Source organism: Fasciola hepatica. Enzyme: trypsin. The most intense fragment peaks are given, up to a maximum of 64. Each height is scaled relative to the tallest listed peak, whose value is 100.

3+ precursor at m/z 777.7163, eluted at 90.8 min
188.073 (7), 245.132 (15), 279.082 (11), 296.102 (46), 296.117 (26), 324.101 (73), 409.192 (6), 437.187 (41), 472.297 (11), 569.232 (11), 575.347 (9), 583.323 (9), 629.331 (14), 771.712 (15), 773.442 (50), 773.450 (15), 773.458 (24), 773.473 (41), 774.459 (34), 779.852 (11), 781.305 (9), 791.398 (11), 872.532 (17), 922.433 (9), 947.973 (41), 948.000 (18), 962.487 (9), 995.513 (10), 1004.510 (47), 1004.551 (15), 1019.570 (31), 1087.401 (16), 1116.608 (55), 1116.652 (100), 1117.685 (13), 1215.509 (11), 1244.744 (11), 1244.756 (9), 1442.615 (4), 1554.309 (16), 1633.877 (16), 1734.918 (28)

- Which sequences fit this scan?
  C[Carbamidomethyl]YLC[Carbamidomethyl]TTC[Carbamidomethyl]QKPFVPTSSLIR 99%

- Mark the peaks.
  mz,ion
296.102,a2
324.101,b2
409.192,a3
437.187,b3
575.347,y5
629.331,internal PFVPTS
771.712,precursor-H2O+++
773.450,y7
779.852,b12++
781.305,b6-H2O
872.532,y8
947.973,y16++
995.513,y17-H2O++
1004.510,y17++
1019.570,y9
1087.401,b8
1116.652,y10
1215.509,b9
1244.744,y11
1442.615,b11-NH3
1633.877,y14
1734.918,y15

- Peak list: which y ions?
  y5, y7, y8, y9, y10, y11, y14, y15, y16 and y17.

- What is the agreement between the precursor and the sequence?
  That is an error of +2.1 ppm, since the calculated m/z is 777.7147.